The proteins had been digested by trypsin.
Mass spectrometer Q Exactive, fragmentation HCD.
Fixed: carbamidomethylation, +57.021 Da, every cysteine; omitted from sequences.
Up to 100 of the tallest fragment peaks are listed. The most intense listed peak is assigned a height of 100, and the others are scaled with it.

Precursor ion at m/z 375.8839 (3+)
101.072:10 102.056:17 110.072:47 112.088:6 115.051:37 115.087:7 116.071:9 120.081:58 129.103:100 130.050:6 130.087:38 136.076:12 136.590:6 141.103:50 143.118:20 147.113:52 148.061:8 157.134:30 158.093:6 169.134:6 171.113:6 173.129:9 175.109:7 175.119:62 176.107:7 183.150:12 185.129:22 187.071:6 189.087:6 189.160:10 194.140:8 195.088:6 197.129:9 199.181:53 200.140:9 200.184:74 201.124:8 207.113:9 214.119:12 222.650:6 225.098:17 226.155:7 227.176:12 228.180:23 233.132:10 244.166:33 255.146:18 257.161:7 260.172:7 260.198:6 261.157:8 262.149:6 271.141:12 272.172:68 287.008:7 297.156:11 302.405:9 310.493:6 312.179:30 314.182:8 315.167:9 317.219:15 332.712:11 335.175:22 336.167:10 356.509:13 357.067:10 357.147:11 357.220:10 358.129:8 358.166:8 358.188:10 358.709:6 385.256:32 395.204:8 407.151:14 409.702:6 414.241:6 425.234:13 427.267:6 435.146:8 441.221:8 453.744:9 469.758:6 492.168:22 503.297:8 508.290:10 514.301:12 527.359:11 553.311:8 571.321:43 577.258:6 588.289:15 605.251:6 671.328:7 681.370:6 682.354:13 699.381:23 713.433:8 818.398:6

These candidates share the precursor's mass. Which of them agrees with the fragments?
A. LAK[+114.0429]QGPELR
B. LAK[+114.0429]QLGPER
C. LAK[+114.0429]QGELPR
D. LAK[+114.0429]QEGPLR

It's C: LAK[+114.0429]QGELPR.

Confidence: 0.99
Fragment annotation: 272.172 = y2 | 175.119 = y1 | 571.321 = y5 | 385.256 = y3 | 157.134 = a2 | 699.381 = y6 | 185.129 = b2 | 255.146 = y2-17 | 102.056 = imm. E | 682.354 = y6-17 | 514.301 = y4 | 101.072 = imm. Q | 553.311 = y5-18 | 158.093 = y1-17 | 112.088 = imm. R-17 | 136.590 = y2^2 | 681.370 = y6-18 | 427.267 = b3